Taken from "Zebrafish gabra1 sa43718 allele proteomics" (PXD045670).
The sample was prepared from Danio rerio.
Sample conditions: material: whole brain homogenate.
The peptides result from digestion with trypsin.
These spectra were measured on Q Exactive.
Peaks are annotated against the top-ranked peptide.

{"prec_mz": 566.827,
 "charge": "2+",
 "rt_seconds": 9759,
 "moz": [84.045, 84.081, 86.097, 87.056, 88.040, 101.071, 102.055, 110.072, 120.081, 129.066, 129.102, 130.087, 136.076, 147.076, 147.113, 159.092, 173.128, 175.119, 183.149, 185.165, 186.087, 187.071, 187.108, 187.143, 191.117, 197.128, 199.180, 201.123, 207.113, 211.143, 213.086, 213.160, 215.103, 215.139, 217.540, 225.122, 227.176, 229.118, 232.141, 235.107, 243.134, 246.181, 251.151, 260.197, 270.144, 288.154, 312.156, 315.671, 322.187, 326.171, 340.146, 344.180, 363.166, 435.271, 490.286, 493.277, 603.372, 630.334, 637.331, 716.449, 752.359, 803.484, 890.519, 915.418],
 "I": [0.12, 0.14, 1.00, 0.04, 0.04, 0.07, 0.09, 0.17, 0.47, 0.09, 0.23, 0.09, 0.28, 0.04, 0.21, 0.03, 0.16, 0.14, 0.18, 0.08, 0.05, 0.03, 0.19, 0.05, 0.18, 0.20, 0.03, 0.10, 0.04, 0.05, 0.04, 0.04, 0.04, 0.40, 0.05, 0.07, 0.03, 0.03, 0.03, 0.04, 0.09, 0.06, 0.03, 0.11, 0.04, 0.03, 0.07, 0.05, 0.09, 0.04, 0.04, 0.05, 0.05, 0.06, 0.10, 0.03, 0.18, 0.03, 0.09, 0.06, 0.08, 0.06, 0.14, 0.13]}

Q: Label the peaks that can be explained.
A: E-H2O immonium at 84.045; K-NH3 immonium at 84.081; L/I immonium at 86.097; a1 at 102.055; y1-H2O at 129.102; y1-NH3 at 130.087; y1 at 147.113; a2 at 215.139; b2-H2O at 225.122; b2 at 243.134; y2 at 260.197; int ISS-H2O at 270.144; int ISS at 288.154; b3-H2O at 312.156; int LTE-H2O at 326.171; int LTE at 344.180; y4 at 490.286; y5 at 603.372; y6 at 716.449; y7 at 803.484; y8 at 890.519

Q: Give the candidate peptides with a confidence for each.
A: EISSILTELK, 0.99

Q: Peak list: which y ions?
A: y1, y2, y4, y5, y6, y7 and y8.

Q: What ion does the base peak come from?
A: At m/z 86.097: L/I immonium, corresponding to the immonium ion of leucine or isoleucine.

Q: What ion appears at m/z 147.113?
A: The peak at m/z 147.113 is the ion y1, which here means the last residue (K), charge 1+.

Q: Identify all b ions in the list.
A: b2.